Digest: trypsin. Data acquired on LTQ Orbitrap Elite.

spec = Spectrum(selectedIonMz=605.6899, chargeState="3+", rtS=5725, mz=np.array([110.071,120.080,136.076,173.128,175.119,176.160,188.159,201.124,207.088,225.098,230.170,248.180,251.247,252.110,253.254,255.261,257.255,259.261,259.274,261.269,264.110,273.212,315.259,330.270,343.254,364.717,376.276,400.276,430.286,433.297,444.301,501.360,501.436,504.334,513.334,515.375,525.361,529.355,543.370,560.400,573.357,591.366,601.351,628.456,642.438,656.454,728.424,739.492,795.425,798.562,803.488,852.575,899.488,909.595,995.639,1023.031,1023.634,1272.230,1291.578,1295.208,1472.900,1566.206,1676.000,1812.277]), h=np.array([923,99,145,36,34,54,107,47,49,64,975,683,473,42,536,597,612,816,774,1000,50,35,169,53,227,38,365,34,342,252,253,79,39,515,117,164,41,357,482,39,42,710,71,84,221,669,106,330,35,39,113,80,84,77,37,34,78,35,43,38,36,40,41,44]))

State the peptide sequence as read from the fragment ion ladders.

Precursor record: m/z 605.6899 | charge 3+ | neutral mass 1814.048 Da.

Take water plus a proton (19.018) as the start and read the y series from the C-terminus:
y1 376.276: +357.258 = K(+229.16)
y2 433.297: +57.021 = G
y3 504.334: +71.037 = A
y4 591.366: +87.032 = S
y5 728.424: +137.058 = H
y7 899.488: +171.064 = a gap consistent with G + N
How far from the last y ion to MH+? 915.57 = residues not identified by this step

Starting from a proton (1.007), the b series reads from the N-terminus:
b1 343.254: +342.247 = L/I with the terminal +229.16
b2 444.301: +101.047 = T
b3 543.370: +99.069 = V
b4 656.454: +113.084 = L/I
b5 803.488: +147.034 = M(+15.99)

Given the precursor mass, the b ion at 803.488 and the y ion at 899.488 break bonds that are 113.09 apart: L/I

Putting the steps together: (+229.16)-LTVLM(+15.99)L{171.064}HSAGK(+229.16). This is not a full sequence. Each L may be isoleucine.

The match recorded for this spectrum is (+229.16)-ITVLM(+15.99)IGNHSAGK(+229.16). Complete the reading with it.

171.064: GN, 171.064 by calculation
Total: 1814.049 Da calculated, 1814.048 Da from the precursor.

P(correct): 0.99
Peak identities: 376.276 -> y1+ +K(+229.16) | 433.297 -> y2+ +G | 504.334 -> y3+ +A | 591.366 -> y4+ +S | 728.424 -> y5+ +H | 364.717 -> y5++ | 899.488 -> y7+ +GN | 343.254 -> b1+ +(+229.16)-I | 444.301 -> b2+ +T | 543.370 -> b3+ +V | 656.454 -> b4+ +L | 803.488 -> b5+ +M(+15.99) | 573.357 -> y4-H2O+ | 525.361 -> b3-H2O+ | 739.492 -> b5-CH4SO+ | 852.575 -> b6-CH4SO+ | 909.595 -> b7-CH4SO+ | 1023.634 -> b8-CH4SO+ | 315.259 -> a1+ | 515.375 -> a3+ | 628.456 -> a4+ | 110.071 -> imm. H | 230.170 -> whole tag